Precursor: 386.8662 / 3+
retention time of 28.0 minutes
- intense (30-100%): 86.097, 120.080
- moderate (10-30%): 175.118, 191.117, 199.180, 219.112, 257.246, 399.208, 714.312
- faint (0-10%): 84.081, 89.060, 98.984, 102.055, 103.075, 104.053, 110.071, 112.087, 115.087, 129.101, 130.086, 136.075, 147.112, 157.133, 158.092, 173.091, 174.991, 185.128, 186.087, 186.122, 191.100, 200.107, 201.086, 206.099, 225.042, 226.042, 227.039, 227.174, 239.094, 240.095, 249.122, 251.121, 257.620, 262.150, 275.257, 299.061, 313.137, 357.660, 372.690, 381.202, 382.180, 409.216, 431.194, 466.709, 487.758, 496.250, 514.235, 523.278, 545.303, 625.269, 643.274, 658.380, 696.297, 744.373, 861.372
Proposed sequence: IIAFAEDHSR
Confidence in the match: very high, 99%
PTMs: none
Calculated mass: 1157.5829 Da
Protein match: Putative 3-oxoacyl-(Acyl-carrier-protein) reductase (NITMOv2_4239, A0A0K2GI21)
Organism: Nitrospira moscoviensis
Residues the ladder does not order: none
Peaks accounted for: y1 +R 175.118 | y2 +S 262.150 | y3 +H 399.208 | y3^2 200.107 | y4 +D 514.235 | y4^2 257.620 | y5 +E 643.274 | y6 +A 714.312 | y6^2 357.660 | y7 +F 861.372 | y7^2 431.194 | y8^2 +A 466.709 | b2 +II 227.174 | y1-NH3 158.092 | y3-NH3 382.180 | y3-H2O^2 191.100 | y5-H2O 625.269 | y5-H2O^2 313.137 | y6-H2O 696.297 | a2 199.180 | int IA-CO 157.133 | int AE-CO 173.091 | int IA 185.128 | int AF-CO 191.117 | int AE 201.086 | int AF 219.112 | L/I immonium 86.097 | E immonium 102.055 | H immonium 110.071 | R-NH3 immonium 112.087 | F immonium 120.080

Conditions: This sample is of Nitrospira moscoviensis origin. Experimental condition: run type: fraction series; strain: M-1; genome: NZ_CP011801.1; material: cells; medium: NOB mineral salts medium with nitrite; setting: membrane bioreactor, steady state; extract: soluble protein fraction, high pH reversed-phase fractionated; fraction: high pH fraction 4. Enzyme used for proteolysis: trypsin. Mass spectrometer: Q Exactive.